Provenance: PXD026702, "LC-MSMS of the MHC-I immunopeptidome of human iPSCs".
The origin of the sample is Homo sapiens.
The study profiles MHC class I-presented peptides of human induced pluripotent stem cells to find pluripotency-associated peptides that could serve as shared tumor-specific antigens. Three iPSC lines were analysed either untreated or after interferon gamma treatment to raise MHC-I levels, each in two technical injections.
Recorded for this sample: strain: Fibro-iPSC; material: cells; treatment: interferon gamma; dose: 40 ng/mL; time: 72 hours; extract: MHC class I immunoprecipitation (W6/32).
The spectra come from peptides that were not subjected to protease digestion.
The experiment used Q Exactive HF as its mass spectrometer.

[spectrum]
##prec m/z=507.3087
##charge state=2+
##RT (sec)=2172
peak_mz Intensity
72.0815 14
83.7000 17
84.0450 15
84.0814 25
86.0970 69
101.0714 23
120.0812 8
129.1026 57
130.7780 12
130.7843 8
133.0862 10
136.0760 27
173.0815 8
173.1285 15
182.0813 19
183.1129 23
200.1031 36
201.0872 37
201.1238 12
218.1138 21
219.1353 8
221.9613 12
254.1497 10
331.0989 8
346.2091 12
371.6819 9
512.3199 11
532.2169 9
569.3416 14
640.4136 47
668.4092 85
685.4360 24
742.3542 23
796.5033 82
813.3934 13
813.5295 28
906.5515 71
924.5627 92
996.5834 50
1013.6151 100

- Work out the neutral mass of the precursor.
  It comes to 1012.603 Da, via (m/z − 1.00728) × 2.

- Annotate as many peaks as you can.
  218.1138 [y2 +QA] | 346.2091 [y3 +K] | 512.3199 [b4] | 569.3416 [b5 +G] | 668.4092 [b6 +V] | 796.5033 [b7 +K] | 924.5627 [b8 +Q] | 200.1031 [y2-H2O] | 201.0872 [y2-NH3] | 906.5515 [b8-H2O] | 640.4136 [a6] | 1013.6151 [precursor] | 72.0815 [immonium V] | 84.0450 [immonium E-H2O] | 84.0814 [immonium K-NH3] | 86.0970 [immonium L/I] | 101.0714 [immonium Q]

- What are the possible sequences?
  RLLEGVKQA, 0.99

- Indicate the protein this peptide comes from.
  Large ribosomal subunit protein mL37 (MRPL37, Q9BZE1), residues 112 to 120.

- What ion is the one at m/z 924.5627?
  The ion b8 gives the peak at m/z 924.5627; it corresponds to the first 8 residues (RLLEGVKQ), charge 1+.

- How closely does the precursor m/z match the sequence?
  Calculation gives m/z 507.3087, hence an error of -0.1 ppm.